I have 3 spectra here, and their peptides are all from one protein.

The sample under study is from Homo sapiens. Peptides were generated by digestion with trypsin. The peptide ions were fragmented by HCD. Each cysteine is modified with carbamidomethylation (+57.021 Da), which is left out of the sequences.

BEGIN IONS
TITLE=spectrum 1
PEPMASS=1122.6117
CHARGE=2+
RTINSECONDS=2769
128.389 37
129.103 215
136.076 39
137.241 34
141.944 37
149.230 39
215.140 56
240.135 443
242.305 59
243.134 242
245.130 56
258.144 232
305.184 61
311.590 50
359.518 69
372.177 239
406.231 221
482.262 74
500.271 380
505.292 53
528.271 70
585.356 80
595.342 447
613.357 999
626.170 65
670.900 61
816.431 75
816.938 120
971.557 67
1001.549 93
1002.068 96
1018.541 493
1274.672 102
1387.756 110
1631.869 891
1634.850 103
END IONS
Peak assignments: y3 +SAK (305.184); y4 +T (406.231); y5 +V (505.292); y10 (1018.541); y12 +QQ (1274.672); y13 +L (1387.756); y15 +PF (1631.869); y15^2 (816.431); y18^2 +EKL (1001.549); b2 +LE (243.134); b3 +E (372.177); b4 +K (500.271); b5 +L (613.357); y1-H2O (129.103); b4-H2O (482.262); b5-H2O (595.342); a2 (215.140); internal-EK-H2O (240.135); internal-PF (245.130); internal-EK (258.144); y15^2+i (816.938)
Candidates, best first:
1) LEEKLPFLQQPSETVVTSAK - confident, 99%

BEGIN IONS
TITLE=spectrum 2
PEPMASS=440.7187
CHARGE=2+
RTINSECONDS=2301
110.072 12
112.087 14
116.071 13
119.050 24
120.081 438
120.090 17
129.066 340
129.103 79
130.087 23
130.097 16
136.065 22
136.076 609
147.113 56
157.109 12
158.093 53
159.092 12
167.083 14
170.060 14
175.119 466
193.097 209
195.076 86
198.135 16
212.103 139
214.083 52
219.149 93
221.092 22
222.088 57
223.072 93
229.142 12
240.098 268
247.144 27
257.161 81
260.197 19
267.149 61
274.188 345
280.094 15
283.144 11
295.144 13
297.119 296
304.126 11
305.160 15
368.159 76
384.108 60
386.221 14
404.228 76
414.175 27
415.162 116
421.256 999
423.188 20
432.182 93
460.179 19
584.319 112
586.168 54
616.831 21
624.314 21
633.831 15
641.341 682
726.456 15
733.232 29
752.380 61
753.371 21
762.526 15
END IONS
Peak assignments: y1 +R (175.119); y2 +V (274.188); y3 +F (421.256); y4 +Y (584.319); y5 +G (641.341); b2 +[-17.0265]-QQ (240.098); b3 +G (297.119); b4 +Y (460.179); y1-H2O (157.109); y1-NH3 (158.093); y2-NH3 (257.161); y3-NH3 (404.228); y5-NH3 (624.314); y6-NH3 (752.380); b2-H2O (222.088); b2-NH3 (223.072); b3-NH3 (280.094); a2 (212.103); internal-GY-CO (193.097); internal-FV-CO (219.149); internal-GY (221.092); internal-FV (247.144); internal-GYF (368.159); R-NH3 immonium (112.087); F immonium (120.081); Y immonium (136.076)
Candidates, best first:
1) [-17.0265]-QQGYFVR - confident, 99%

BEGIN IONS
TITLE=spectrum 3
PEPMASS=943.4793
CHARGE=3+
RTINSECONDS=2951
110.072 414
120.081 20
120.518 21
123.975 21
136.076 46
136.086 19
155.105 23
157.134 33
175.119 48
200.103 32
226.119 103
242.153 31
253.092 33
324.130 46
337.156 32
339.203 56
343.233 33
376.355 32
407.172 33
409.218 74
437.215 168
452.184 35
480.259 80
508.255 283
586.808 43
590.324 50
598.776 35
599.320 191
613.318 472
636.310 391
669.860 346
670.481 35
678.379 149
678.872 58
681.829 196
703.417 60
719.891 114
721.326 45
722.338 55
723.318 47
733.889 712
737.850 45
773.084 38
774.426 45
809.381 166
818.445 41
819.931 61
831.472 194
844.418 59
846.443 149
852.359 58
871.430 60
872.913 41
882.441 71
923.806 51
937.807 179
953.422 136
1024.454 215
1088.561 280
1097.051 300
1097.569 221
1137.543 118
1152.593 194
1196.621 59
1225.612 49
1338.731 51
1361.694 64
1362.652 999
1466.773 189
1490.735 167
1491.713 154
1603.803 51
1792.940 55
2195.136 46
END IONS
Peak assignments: y1 +R (175.119); y6 (721.326); y7 +M (852.359); y8 +T (953.422); y9 +A (1024.454); y10 +L (1137.543); y12 +PQ (1362.652); y12^2 (681.829); y13 +Q (1490.735); y14 +L (1603.803); y19^2 (1097.051); y21^2 +AQ (1196.621); b4 (437.215); b5 +A (508.255); b6 +Q (636.310); b8 +PL (846.443); b10 +LE (1088.561); b11 +H (1225.612); b11^2 (613.318); b12 +L (1338.731); b12^2 (669.860); b13 +Q (1466.773); b13^2 (733.889); y20-NH3^2 (1152.593); a2 (157.134); a4 (409.218); a5 (480.259); parent-NH3^3 (937.807); internal-AQ (200.103); internal-QP (226.119); internal-DH (253.092); internal-DHA (324.130); internal-QPL (339.203); internal-PLLEHL (703.417); H immonium (110.072)
Candidates, best first:
1) ALDHAQPLLEHLQPQLATMN[+0.9840]SLACR - confident, 99%

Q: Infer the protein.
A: Perilipin-5 (PLIN5, Q00G26).

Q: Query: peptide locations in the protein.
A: ALDHAQPLLEHLQPQLATMNSLACR (71-95), LEEKLPFLQQPSETVVTSAK (100-119), QQGYFVR (194-200).

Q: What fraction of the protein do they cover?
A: Coverage = 52/463 residues = 11%.